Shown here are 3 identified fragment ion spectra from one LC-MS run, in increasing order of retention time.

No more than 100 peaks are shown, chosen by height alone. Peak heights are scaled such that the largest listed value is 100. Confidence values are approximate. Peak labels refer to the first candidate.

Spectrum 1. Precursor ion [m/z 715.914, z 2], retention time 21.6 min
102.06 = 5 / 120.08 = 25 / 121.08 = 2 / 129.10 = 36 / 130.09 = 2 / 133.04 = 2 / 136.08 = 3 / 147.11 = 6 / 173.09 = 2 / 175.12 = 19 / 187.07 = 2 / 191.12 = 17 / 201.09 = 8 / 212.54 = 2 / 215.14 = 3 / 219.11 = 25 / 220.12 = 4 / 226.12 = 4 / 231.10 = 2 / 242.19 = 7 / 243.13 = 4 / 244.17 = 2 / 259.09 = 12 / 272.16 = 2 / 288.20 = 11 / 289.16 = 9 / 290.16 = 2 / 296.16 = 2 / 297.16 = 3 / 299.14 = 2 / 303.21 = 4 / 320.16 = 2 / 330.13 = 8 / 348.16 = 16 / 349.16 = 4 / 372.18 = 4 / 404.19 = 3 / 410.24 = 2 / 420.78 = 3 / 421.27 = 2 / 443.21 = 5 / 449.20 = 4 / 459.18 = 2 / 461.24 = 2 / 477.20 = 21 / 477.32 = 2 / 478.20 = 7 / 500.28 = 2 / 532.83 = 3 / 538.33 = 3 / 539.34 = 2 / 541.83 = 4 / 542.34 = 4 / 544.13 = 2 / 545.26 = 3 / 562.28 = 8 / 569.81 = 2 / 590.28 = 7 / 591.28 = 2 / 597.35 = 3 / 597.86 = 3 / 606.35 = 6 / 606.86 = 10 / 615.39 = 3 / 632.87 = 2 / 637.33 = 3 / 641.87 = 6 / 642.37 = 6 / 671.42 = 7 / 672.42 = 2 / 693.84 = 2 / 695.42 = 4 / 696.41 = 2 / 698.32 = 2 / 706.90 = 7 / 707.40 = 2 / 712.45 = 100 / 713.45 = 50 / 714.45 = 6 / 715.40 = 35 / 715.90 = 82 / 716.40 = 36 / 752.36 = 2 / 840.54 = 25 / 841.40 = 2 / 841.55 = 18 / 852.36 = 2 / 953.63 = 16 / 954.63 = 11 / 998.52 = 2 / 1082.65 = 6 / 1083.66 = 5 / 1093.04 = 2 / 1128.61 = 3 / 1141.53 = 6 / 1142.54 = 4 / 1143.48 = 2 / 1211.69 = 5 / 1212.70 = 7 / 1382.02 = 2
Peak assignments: immonium E (102.06), immonium F (120.08), immonium F+i (121.08), int. AE-CO (173.09), y1 (175.12), a2 (191.12), int. AE (201.09), int. EL-CO (215.14), b2 (219.11), b2+i (220.12), int. PQ (226.12), int. EE-CO (231.10), int. LK (242.19), int. EL (243.13), int. EE (259.09), int. PQA (297.16), y2 (303.21), a3 (320.16), int. AEE (330.13), b3 (348.16), b3+i (349.16), int. EEL (372.18), int. PQAL (410.24), y7(2+) (420.78), y7(2+)+i (421.27), int. AEEL (443.21), a4 (449.20), b4-H2O (459.18), b4 (477.20), y8(2+) (477.32), b4+i (478.20), y9-H2O(2+) (532.83), int. PQALK (538.33), int. PQALK+i (539.34), y9(2+) (541.83), y9(2+)+i (542.34), b5 (590.28), b5+i (591.28), y10-H2O(2+) (597.35), y10-H2O(2+)+i (597.86), y10(2+) (606.35), y10(2+)+i (606.86), y5 (615.39), y11-H2O(2+) (632.87), y11(2+) (641.87), y11(2+)+i (642.37), y6-NH3 (695.42), precursor-NH3(2+) (706.90), precursor-NH3(2+)+i (707.40), y6 (712.45), y6+i (713.45), y6+2i (714.45), y7 (840.54), y7+i (841.55), y8 (953.63), y8+i (954.63), y9 (1082.65), y9+i (1083.66)
Peptide: FAEELKPQALKR picked at isotope +1 (high)
Modified residues: none
Chemical formula: C65H108N18O18
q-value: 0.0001
Precursor neutral mass: 1429.813 Da (M+1 peak)

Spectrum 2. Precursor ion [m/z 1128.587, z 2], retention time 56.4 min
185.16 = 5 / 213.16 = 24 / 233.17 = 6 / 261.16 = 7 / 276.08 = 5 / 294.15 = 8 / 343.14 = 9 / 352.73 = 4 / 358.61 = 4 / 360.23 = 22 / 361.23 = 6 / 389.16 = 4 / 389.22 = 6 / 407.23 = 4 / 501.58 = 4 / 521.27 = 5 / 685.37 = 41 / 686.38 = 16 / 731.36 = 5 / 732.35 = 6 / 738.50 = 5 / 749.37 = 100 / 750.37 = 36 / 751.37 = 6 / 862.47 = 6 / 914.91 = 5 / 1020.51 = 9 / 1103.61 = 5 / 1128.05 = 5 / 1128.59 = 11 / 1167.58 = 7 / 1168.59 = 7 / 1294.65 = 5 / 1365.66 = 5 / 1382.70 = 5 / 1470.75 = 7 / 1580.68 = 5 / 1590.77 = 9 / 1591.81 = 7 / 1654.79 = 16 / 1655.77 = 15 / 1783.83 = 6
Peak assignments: a2 (185.16), b2 (213.16), int. LF-CO (233.17), int. LF (261.16), y2 (294.15), int. PMN (343.14), b3 (360.23), b3+i (361.23), y3-H2O (389.22), y3 (407.23), y4 (521.27), y6-CH4SO (685.37), y6-CH4SO+i (686.38), y6-NH3 (732.35), y6 (749.37), y6+i (750.37), y6+2i (751.37), y7 (862.47), y9 (1020.51), y10 (1167.58), y10+i (1168.59), y12-NH3 (1365.66), y12 (1382.70), y16 (1654.79)
Peptide: VLFLQGGASSQFSAIPMNLM[+15.9949]K picked at isotope +1 (high)
Modified residues: oxidation on M20
Chemical formula: C101H163N25O29S2
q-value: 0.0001
Precursor neutral mass: 2255.159 Da (M+1 peak)

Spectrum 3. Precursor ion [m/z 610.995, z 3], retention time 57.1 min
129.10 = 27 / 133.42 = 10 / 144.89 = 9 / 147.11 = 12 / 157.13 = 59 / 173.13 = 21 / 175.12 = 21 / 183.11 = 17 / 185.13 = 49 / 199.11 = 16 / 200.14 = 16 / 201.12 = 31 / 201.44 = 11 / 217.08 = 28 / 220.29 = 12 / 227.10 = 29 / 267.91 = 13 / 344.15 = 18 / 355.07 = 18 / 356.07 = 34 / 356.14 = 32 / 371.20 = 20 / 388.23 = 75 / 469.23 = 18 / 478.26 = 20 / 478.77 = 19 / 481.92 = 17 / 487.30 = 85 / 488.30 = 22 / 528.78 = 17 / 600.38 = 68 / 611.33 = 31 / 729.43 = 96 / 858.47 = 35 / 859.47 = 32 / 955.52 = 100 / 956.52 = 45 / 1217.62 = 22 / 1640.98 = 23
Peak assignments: a2 (157.13), int. LS-CO (173.13), y1 (175.12), int. LS-H2O (183.11), b2 (185.13), int. PE-CO (199.11), int. LS (201.12), int. SE (217.08), int. PE (227.10), int. EVD (344.15), int. PEE (356.14), y3-NH3 (371.20), y3 (388.23), int. PEEL (469.23), y8(2+) (478.26), y4 (487.30), y4+i (488.30), y5 (600.38), y6 (729.43), y7 (858.47), y7+i (859.47), y8 (955.52), y8+i (956.52), y10 (1217.62)
Peptide: ALLSEVDFPEELVVNR picked at isotope +1 (high)
Modified residues: none
Chemical formula: C82H132N20O27
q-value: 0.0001
Precursor neutral mass: 1829.963 Da (M+1 peak)

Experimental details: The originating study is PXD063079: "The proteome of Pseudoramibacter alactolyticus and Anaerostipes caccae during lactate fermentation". Species listed for the study: Anaerostipes caccae and Pseudoramibacter alactolyticus. Sample details: material: cells; time: mid-exponential phase. Proteolysis was carried out with trypsin. Run on Q Exactive, fragmented with HCD.